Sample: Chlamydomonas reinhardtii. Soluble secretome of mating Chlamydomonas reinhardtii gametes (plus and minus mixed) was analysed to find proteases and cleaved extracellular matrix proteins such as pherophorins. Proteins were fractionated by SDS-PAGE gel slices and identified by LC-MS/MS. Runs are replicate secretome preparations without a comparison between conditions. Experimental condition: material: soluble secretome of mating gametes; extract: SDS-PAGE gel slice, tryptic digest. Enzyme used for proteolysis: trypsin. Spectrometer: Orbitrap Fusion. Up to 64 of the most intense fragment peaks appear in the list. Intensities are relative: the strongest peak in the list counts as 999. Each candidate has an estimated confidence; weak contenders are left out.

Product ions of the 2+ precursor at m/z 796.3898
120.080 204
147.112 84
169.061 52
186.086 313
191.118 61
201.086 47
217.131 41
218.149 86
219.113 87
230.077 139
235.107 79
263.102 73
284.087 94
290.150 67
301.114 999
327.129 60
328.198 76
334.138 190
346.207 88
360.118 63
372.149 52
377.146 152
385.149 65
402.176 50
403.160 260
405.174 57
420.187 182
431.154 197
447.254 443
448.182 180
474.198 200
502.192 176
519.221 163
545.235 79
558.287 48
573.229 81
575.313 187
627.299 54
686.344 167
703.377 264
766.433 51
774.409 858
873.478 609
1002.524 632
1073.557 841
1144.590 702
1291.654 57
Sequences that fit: {"ANDFAAEVAQQTQAK": "98%"}
Mods: none
Elemental formula: C67H106N20O25
Calculated monoisotopic mass: 1590.7638 Da
Matched intensity: 90%
Bonds covered: 13 of 14
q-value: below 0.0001
Order taken from the database: A1-N2
Identified fragments: 120.080: Imm-F, 147.112: y1, 169.061: b2-NH3, 186.086: b2, 191.118: internal-FA-CO, 201.086: internal-AE, 218.149: y2, 219.113: internal-FA, 230.077: internal-ND, 235.107: internal-DF-CO, 263.102: internal-DF, 284.087: b3-NH3, 290.150: internal-FAA, 301.114: b3, 328.198: y3-H2O, 334.138: internal-DFA, 346.207: y3, 377.146: internal-NDF, 405.174: internal-DFAA, 420.187: a4, 431.154: b4-NH3, 447.254: y4, 448.182: b4, 502.192: b5-NH3, 519.221: b5, 558.287: y5-NH3, 573.229: b6-NH3, 575.313: y5, 686.344: y6-NH3, 703.377: y6, 774.409: y7, 873.478: y8, 1002.524: y9, 1073.557: y10, 1144.590: y11, 1291.654: y12